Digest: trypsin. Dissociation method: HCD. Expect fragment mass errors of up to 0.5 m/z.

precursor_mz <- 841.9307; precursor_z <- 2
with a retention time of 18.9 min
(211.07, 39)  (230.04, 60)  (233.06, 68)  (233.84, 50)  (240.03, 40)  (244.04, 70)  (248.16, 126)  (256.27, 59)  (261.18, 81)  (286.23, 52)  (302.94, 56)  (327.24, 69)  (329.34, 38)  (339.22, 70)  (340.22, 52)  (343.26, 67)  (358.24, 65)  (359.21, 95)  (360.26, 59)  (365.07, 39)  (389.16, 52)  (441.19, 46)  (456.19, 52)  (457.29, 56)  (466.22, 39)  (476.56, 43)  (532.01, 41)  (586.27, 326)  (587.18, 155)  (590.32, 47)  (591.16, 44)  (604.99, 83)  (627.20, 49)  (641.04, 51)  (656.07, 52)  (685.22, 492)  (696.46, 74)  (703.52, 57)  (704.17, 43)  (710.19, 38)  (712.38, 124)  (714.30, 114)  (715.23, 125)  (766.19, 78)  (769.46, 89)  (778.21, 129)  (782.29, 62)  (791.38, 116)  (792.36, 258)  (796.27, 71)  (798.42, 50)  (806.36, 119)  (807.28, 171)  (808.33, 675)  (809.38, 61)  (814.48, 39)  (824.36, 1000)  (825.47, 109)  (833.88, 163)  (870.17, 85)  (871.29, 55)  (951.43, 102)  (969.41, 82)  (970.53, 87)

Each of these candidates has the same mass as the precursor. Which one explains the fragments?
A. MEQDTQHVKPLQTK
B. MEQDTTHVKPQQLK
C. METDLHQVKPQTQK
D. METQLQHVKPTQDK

The answer is A. A count of matched b and y ions gives 10 for A, 5 for B, 3 for C and 3 for D.

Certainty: near certain
Peaks accounted for: 230.04 [y2-H2O], 233.06 [a2], 248.16 [y2], 261.18 [b2], 359.21 [y3-NH3], 389.16 [b3], 586.27 [y5], 604.99 [b5], 696.46 [y6-H2O], 714.30 [y6], 715.23 [b6-H2O], 870.17 [b7], 871.29 [b7 M+1], 951.43 [b8-H2O], 969.41 [b8]